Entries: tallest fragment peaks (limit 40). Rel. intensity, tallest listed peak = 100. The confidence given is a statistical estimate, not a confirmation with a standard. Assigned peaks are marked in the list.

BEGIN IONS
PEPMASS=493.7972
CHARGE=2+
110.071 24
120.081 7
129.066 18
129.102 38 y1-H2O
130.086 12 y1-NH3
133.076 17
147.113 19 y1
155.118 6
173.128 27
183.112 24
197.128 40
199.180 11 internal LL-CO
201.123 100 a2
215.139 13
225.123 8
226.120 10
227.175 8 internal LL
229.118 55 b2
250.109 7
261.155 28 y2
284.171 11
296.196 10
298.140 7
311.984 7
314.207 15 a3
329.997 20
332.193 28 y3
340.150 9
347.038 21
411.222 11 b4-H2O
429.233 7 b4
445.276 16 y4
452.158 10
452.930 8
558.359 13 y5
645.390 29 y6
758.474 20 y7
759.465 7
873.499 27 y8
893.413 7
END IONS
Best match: IDLSLLANK 0.99
Molecular formula: C44H79N11O14
Theoretical neutral mass: 985.5808 Da
Bonds covered: 8 of 8
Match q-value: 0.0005
Residues whose order the peaks leave open: none

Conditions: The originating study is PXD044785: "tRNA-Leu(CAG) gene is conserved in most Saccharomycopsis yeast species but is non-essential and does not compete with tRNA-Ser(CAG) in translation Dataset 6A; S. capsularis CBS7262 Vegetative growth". Source species: Saccharomycopsis capsularis. Cells scraped from YPD agar; Preomics iST lysis, LysC/trypsin digestion, optional iST column fractionation; C18 nanoLC (60 min for fractions, 180 min for whole lysate) on Q Exactive, DDA top-12 HCD. The sample: strain: CBS7262; material: cells; time: vegetative growth, 3 days; medium: YPD agar. Digestion: trypsin. Mass spectrometer used: Q Exactive. Note that fragments of known charge are reported as if singly charged.